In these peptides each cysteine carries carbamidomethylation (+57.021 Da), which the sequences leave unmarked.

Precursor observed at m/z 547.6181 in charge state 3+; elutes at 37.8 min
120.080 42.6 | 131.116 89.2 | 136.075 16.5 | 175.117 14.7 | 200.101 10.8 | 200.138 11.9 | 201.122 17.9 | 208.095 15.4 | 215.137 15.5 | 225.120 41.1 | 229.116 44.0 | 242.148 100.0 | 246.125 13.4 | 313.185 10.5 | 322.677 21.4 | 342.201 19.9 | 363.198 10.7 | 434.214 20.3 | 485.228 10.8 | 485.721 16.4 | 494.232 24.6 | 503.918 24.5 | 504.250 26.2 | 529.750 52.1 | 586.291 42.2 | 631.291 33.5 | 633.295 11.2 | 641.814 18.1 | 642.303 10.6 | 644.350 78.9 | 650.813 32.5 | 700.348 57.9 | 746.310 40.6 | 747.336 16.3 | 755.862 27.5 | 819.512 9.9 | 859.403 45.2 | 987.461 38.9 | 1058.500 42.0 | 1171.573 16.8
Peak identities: y1 +R at 175.12, y3 +ST at 363.20, y4 +M at 494.23, y5 +H at 631.29, y6 +D at 746.31, y7 +L at 859.40, y8 +Q at 987.46, y9 +A at 1058.50, y9(2+) at 529.75, y10 +L at 1171.57, y10(2+) at 586.29, y11(2+) +E at 650.81, y11(3+) at 434.21, y12(2+) +V at 700.35, b2 +LQ at 242.15, y8-H2O(2+) at 485.23, y8-NH3(2+) at 485.72, y11-H2O(2+) at 641.81, y11-NH3(2+) at 642.30, y13-NH3(2+) at 755.86, b2-NH3 at 225.12, int(AQ) at 200.10, int(VE-CO) at 201.12, int(VE) at 229.12, int(LAQ) at 313.19, int(VEL) at 342.20
Suggested sequence: LQVELAQLDHMSTR
Certainty: 99%
Calculated monoisotopic mass: 1639.8352 Da
Precursor error: -1.7 ppm
Backbone bonds with an ion: 11 of 13
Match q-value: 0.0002
Observed mass: 1639.832 Da
Residues the ladder does not order: L1-Q2, S12-T13

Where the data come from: Protease: trypsin. Fragmentation: HCD; instrument: Orbitrap Exploris 480.